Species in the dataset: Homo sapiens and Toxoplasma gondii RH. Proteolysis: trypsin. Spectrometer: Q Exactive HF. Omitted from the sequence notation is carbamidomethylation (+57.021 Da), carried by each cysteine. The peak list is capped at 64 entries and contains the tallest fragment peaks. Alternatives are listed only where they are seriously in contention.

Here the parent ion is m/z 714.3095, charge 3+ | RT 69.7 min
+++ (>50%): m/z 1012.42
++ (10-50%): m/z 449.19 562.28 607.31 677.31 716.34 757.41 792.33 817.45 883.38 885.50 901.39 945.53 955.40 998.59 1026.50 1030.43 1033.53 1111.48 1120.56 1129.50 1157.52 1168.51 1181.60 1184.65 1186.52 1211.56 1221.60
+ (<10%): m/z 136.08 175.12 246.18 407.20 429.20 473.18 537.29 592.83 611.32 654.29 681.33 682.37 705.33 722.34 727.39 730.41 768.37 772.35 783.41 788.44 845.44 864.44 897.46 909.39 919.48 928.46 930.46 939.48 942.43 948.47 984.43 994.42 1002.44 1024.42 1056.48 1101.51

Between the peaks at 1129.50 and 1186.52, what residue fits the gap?
A residue mass of 57.02, that of glycine (G), matches the observed gap of 57.02.

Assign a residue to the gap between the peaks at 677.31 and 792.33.
The difference is 115.02, which corresponds to aspartate (D), residue mass 115.03.

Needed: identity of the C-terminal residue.
R, arginine.

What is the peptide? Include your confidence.
EEEERLDEVGYDDIGGCR (prob. 99%)

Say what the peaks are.
136.08	immonium Y
175.12	y1
449.19	y4
562.28	y5
677.31	y6
792.33	y7
883.38	b7-H2O
901.39	b7
955.40	y8
994.42	y9-H2O
1002.44	a8
1012.42	y9
1030.43	b8
1101.51	a9
1111.48	y10
1129.50	b9
1168.51	b10-H2O
1186.52	b10